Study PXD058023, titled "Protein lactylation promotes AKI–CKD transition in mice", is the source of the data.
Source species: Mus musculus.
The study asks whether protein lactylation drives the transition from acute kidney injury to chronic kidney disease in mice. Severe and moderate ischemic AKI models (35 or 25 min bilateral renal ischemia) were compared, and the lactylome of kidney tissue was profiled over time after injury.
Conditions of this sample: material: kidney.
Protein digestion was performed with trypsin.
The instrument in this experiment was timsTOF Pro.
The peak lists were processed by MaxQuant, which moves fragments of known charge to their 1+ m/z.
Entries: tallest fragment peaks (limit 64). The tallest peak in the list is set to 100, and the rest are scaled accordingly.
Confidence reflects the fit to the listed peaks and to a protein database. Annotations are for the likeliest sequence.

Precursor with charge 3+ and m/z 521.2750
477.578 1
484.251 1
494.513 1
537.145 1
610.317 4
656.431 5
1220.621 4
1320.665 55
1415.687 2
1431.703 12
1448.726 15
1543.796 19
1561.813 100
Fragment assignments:
- y5, 656.431
- y9(2+), 610.317
- y10 +T, 1320.665
- y11 +Q, 1448.726
- b11, 1415.687
- y11-NH3, 1431.703
- parent, 1561.813
- internal TC[+57.0215]C[+57.0215]D, 537.145
Top candidate: LQTC[+57.0215]C[+57.0215]DKPLLK[+58.0055]K
Chance of being right: 35%
Observed mass: 1560.803 Da